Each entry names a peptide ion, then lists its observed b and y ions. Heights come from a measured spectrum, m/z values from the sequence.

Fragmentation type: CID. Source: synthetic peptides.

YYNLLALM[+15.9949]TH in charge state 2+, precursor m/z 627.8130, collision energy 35
• [257.124,40] "y2"
• [327.134,130] "b2"
• [351.186,20] "y6++"
• [404.160,280] "y3"
• [441.177,240] "b3"
• [464.750,30] "y8++"
• [517.244,610] "y4"
• [546.281,70] "y9++"
• [554.261,440] "b4"
• [588.281,1000] "y5"
• [667.345,370] "b5"
• [701.365,710] "y6"
• [738.382,300] "b6"
• [814.449,210] "y7"
• [851.466,120] "b7"
• [928.492,430] "y8"
• [998.502,50] "b8"
• [1091.555,20] "y9"
• [1099.549,20] "b9"

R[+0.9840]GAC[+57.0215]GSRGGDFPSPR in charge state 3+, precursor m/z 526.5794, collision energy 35
• [215.114,20] "b2"
• [228.632,200] "y4++"
• [272.172,30] "y2"
• [286.151,50] "b3"
• [302.166,110] "y5++"
• [359.204,90] "y3"
• [402.182,10] "b8++"
• [416.701,10] "y8++"
• [456.257,1000] "y4"
• [488.207,170] "b10++"
• [494.752,100] "y9++"
• [538.268,130] "y10++"
• [561.741,20] "b11++"
• [566.778,940] "y11++"
• [603.325,430] "y5"
• [646.794,410] "y12++"
• [682.312,230] "y13++"
• [710.823,280] "y14++"
• [718.352,40] "y6"
• [775.373,20] "y7"
• [832.395,70] "y8"

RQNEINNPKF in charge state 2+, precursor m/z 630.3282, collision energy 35
• [285.167,10] "b2"
• [294.181,40] "y2"
• [378.193,20] "b6++"
• [391.234,180] "y3"
• [399.210,30] "b3"
• [435.215,80] "b7++"
• [483.741,50] "b8++"
• [505.277,30] "y4"
• [528.253,190] "b4"
• [547.789,50] "b9++"
• [619.320,30] "y5"
• [641.337,140] "b5"
• [732.404,40] "y6"
• [755.379,250] "b6"
• [869.422,1000] "b7"
• [966.475,10] "b8"
• [1094.570,10] "b9"

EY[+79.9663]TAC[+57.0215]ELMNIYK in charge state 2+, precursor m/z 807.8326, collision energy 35
• [310.176,120] "y2"
• [373.080,60] "b2"
• [391.217,20] "y6++"
• [423.260,80] "y3"
• [455.739,130] "y7++"
• [474.127,40] "b3"
• [535.754,10] "y8++"
• [537.303,1000] "y4"
• [545.164,90] "b4"
• [621.797,40] "y10++"
• [668.344,360] "y5"
• [705.195,50] "b5"
• [743.311,70] "y11++"
• [781.428,440] "y6"
• [834.238,30] "b6"
• [910.470,270] "y7"
• [947.322,40] "b7"
• [1070.501,230] "y8"
• [1078.362,90] "b8"
• [1141.538,110] "y9"
• [1192.405,30] "b9"
• [1242.586,160] "y10"
• [1305.489,90] "b10"
• [1468.552,80] "b11"

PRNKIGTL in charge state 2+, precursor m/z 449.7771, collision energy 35
• [132.102,30] "y1"
• [233.150,130] "y2"
• [248.653,20] "b4++"
• [254.161,200] "b2"
• [290.171,90] "y3"
• [305.195,160] "b5++"
• [333.706,130] "b6++"
• [368.204,70] "b3"
• [384.230,1000] "b7++"
• [401.251,80] "y7++"
• [403.255,50] "y4"
• [496.299,350] "b4"
• [531.350,40] "y5"
• [609.383,760] "b5"
• [645.393,110] "y6"
• [666.405,250] "b6"
• [767.452,50] "b7"
• [801.494,10] "y7"

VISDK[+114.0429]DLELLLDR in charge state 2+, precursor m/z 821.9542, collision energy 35
• [290.146,100] "y2"
• [300.192,10] "b3"
• [386.695,10] "b6++"
• [403.230,280] "y3"
• [415.219,20] "b4"
• [516.314,330] "y4"
• [614.848,190] "y9++"
• [629.398,360] "y5"
• [657.357,60] "b5"
• [672.362,110] "y10++"
• [677.385,20] "b11++"
• [715.878,1000] "y11++"
• [758.441,270] "y6"
• [772.384,220] "b6"
• [871.525,210] "y7"
• [885.468,70] "b7"
• [986.552,310] "y8"
• [1014.510,120] "b8"
• [1127.594,130] "b9"
• [1228.690,100] "y9"
• [1240.678,160] "b10"
• [1343.717,50] "y10"
• [1353.762,90] "b11"
• [1430.749,180] "y11"
• [1468.789,50] "b12"

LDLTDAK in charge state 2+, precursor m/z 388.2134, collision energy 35
• [147.113,10] "y1"
• [218.150,250] "y2"
• [229.118,460] "b2"
• [274.158,10] "y5++"
• [333.177,40] "y3"
• [342.202,80] "b3"
• [434.225,190] "y4"
• [443.250,10] "b4"
• [547.309,1000] "y5"
• [558.277,200] "b5"
• [662.336,210] "y6"

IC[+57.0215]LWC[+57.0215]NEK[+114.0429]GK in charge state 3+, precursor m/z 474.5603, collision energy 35
• [147.113,10] "y1"
• [204.134,230] "y2"
• [223.640,20] "y3++"
• [274.122,420] "b2"
• [288.161,20] "y4++"
• [345.182,130] "y5++"
• [387.206,300] "b3"
• [425.198,190] "y6++"
• [446.272,730] "y3"
• [518.237,410] "y7++"
• [573.285,280] "b4"
• [574.779,850] "y8++"
• [575.315,820] "y4"
• [609.773,130] "b8++"
• [638.284,100] "b9++"
• [654.795,1000] "y9++"
• [689.358,310] "y5"
• [733.316,120] "b5"
• [847.359,50] "b6"
• [849.388,80] "y6"
• [976.402,20] "b7"

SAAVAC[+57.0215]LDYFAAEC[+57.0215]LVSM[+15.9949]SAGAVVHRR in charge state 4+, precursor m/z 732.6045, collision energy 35
• [230.114,30] "b3"
• [284.177,10] "y4++"
• [329.182,50] "b4"
• [397.741,10] "y7++"
• [400.219,30] "b5"
• [466.926,10] "y13+++"
• [520.270,40] "y14+++"
• [550.293,50] "y10++"
• [560.250,20] "b6"
• [563.284,30] "y15+++"
• [567.347,20] "y4"
• [586.963,40] "y16+++"
• [593.809,110] "y11++"
• [610.642,40] "y17+++"
• [643.343,100] "y12++"
• [666.416,20] "y5"
• [673.334,30] "b7"
• [699.885,100] "y13++"
• [714.019,130] "y19+++"
• [752.361,30] "y20+++"
• [779.901,160] "y14++"
• [788.361,20] "b8"
• [790.056,50] "y21+++"
• [794.474,20] "y7"
• [843.400,230] "y22+++"
• [844.422,220] "y15++"
• [865.511,30] "y8"
• [867.079,1000] "y23+++"
• [879.941,130] "y16++"
• [900.101,270] "y24+++"
• [918.433,20] "b26+++"
• [923.781,340] "y25+++"
• [947.460,20] "y26+++"
• [951.424,30] "b9"
• [952.544,40] "y9"
• [988.993,90] "y18++"
• [1070.525,40] "y19++"
• [1098.492,20] "b10"
• [1099.579,20] "y10"
• [1128.038,80] "y20++"
• [1169.530,20] "b11"
• [1184.580,60] "y21++"
• [1240.567,10] "b12"

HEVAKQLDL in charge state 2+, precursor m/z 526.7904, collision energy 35
• [247.129,60] "y2"
• [267.109,380] "b2"
• [283.158,20] "b5++"
• [347.188,10] "b6++"
• [360.213,30] "y3"
• [366.177,110] "b3"
• [403.730,220] "b7++"
• [437.214,140] "b4"
• [461.243,1000] "b8++"
• [488.271,50] "y4"
• [565.309,100] "b5"
• [616.366,50] "y5"
• [687.404,200] "y6"
• [693.368,60] "b6"
• [786.472,560] "y7"
• [806.452,80] "b7"
• [915.515,200] "y8"

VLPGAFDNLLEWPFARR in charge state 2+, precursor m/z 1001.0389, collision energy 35
• [585.340,40] "b6"
• [646.378,50] "y5"
• [651.359,1000] "y10++"
• [700.366,20] "b7"
• [708.873,30] "y11++"
• [782.407,20] "y12++"
• [814.409,30] "b8"
• [817.926,30] "y13++"
• [832.458,250] "y6"
• [894.963,620] "y15++"
• [927.493,40] "b9"
• [951.505,20] "y16++"
• [961.500,30] "y7"
• [1040.578,20] "b10"
• [1074.584,20] "y8"
• [1169.620,60] "b11"
• [1187.668,20] "y9"
• [1301.711,100] "y10"
• [1355.699,20] "b12"
• [1826.959,50] "b16"

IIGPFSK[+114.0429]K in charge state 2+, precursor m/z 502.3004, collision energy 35
• [227.175,200] "b2"
• [284.197,50] "b3"
• [360.706,70] "y5++"
• [389.251,460] "y2"
• [445.758,140] "y7++"
• [476.283,40] "y3"
• [623.351,30] "y4"
• [720.404,140] "y5"
• [777.425,1000] "y6"
• [857.488,20] "b7"
• [890.509,20] "y7"

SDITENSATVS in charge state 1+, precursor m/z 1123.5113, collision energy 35
• [578.278,16] "y6"
• [660.284,33] "b6"
• [747.316,16] "b7"
• [818.353,82] "b8"
• [919.400,213] "b9"
• [1018.469,1000] "b10"